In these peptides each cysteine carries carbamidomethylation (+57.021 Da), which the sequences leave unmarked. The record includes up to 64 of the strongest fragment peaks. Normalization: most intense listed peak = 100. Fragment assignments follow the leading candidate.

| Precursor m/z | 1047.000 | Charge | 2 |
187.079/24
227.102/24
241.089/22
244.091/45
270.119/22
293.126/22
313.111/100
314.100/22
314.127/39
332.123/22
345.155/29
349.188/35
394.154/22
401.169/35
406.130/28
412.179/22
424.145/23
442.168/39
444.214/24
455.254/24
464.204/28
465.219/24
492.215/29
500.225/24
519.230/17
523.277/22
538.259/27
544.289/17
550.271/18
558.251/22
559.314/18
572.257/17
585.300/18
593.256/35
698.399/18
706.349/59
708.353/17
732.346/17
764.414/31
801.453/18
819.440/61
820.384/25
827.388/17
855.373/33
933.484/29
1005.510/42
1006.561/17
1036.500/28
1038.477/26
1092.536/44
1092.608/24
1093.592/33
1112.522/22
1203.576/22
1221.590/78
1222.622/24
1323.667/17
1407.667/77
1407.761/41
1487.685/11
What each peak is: y3+ +SSR = 349.188 | y4+ +D = 464.204 | y5+ +E = 593.256 | y6+ +L = 706.349 | y7+ +L = 819.440 | y8+ +W = 1005.510 | y9+ +S = 1092.536 | y10+ +E = 1221.590 | y11+ +W = 1407.667 | b5+ = 572.257 | y9-NH3++ = 538.259 | y10-H2O+ = 1203.576 | b3-H2O+ = 313.111 | b3-NH3+ = 314.100 | b4-NH3+ = 442.168 | b7-NH3+ = 855.373 | prec-NH3++ = 1038.477 | int. SDQI = 444.214
What it could be:
* QSDQINWESWLLEDSSR - very high
PTMs: none
Chemical formula: C90H133N25O33
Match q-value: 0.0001
Observed mass: 2091.985 Da

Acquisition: This one is from Homo sapiens. Deep proteome profiling of a human induced pluripotent stem cell line by single-shot LC-MS/MS on a two-meter monolithic silica C18 capillary column without prefractionation. there are no experimental groups. Proteins were cut into peptides with trypsin. MS instrument: TripleTOF 5600.